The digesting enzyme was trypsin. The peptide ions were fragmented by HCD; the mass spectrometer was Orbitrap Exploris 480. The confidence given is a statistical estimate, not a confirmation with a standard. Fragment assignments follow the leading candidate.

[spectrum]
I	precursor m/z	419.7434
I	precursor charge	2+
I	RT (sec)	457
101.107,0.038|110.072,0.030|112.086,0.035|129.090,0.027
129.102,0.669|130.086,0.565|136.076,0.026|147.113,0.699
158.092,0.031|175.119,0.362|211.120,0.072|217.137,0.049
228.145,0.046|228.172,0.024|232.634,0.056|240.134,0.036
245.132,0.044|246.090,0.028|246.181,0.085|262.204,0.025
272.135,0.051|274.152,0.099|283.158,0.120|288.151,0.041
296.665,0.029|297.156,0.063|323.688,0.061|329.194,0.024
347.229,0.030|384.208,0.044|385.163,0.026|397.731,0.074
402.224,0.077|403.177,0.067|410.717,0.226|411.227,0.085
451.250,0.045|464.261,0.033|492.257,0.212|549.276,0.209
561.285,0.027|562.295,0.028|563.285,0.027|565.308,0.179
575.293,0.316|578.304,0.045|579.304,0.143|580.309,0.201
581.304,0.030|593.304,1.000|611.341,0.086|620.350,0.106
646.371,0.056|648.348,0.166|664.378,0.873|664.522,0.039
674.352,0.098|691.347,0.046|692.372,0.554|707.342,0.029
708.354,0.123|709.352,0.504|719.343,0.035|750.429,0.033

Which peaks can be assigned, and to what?
101.11 → imm. K
112.09 → imm. R-NH3
129.10 → y1-H2O
130.09 → y1-NH3
136.08 → imm. Y
147.11 → y1
211.12 → b2-NH3
228.15 → b2
228.17 → y2-H2O
246.18 → y2
288.15 → b5-H2O 2+
297.16 → b5 2+
329.19 → b3
347.23 → y3
411.23 → parent-NH3 2+
464.26 → a4
492.26 → b4
565.31 → a5
575.29 → b5-H2O
593.30 → b5
611.34 → y5
664.38 → a6
692.37 → b6

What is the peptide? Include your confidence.
ARTYTVK
Confidence: 99%